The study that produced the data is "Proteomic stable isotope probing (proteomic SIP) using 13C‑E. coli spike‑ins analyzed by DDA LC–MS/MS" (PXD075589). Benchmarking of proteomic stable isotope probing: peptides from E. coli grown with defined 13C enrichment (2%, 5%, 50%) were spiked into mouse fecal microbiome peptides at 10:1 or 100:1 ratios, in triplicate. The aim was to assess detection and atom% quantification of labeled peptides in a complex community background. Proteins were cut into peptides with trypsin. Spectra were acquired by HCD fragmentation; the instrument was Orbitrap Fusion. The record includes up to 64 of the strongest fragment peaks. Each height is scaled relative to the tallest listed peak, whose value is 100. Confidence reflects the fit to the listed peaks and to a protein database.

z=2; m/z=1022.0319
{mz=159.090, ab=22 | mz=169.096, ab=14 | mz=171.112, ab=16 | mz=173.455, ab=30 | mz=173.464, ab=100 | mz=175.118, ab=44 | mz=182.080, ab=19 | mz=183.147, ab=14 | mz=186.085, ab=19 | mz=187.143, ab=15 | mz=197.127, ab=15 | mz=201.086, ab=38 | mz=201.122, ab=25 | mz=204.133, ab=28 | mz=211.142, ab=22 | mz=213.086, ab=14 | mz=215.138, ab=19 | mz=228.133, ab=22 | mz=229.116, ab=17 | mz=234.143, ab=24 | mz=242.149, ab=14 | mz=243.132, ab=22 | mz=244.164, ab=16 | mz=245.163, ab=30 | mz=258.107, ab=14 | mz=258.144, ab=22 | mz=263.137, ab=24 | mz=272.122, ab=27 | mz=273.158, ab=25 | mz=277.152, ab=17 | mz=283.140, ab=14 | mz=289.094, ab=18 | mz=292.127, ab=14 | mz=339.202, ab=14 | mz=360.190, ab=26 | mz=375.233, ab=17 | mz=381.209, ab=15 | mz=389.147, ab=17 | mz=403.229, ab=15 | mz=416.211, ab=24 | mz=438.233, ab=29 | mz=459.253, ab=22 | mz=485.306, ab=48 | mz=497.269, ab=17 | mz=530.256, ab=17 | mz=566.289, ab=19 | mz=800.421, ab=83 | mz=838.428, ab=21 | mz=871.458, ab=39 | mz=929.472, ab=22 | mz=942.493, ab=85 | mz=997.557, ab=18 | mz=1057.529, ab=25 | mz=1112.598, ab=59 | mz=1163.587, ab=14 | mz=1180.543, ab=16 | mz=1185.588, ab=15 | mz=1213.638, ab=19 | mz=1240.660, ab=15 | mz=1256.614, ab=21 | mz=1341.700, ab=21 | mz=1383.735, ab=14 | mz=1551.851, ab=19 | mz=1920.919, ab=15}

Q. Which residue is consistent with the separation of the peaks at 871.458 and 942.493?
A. The residue matching the gap of 71.035 is alanine (A), residue mass 71.037.

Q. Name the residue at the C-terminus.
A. R, arginine.

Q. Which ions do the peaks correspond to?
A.
175.12 y1
201.09 b2
242.15 int(GIA)
272.12 b3
292.13 int(AYG)
339.20 int(AAPV)
375.23 y3
497.27 int(PLTQG)
800.42 y7
871.46 y8
942.49 y9
1112.60 y11
1240.66 y12
1341.70 y13
1551.85 y15

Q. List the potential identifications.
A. AEAYGPLTQGIAAPVNDLSR
Conf.: 99%